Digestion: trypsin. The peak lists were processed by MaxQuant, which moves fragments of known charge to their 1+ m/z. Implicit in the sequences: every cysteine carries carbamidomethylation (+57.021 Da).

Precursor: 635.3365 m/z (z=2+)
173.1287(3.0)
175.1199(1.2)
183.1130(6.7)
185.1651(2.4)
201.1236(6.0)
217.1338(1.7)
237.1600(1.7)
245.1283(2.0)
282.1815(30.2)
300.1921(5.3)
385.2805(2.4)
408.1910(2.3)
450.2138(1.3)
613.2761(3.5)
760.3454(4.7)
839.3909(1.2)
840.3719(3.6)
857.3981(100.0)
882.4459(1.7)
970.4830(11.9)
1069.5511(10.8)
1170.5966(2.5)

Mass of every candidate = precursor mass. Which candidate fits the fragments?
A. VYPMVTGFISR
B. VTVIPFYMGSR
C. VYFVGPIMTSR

B
Looking at matched b and y ions, we get 2 for A, 10 for B and 2 for C.

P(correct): 0.99
Annotation:
173.1287: a2
175.1199: y1
183.1130: b2-H2O
201.1236: b2
217.1338: internal PF-CO
245.1283: internal PF
282.1815: b3-H2O
300.1921: b3
408.1910: internal PFY
450.2138: y4
613.2761: y5
760.3454: y6
839.3909: y7-H2O
840.3719: y7-NH3
857.3981: y7
970.4830: y8
1069.5511: y9
1170.5966: y10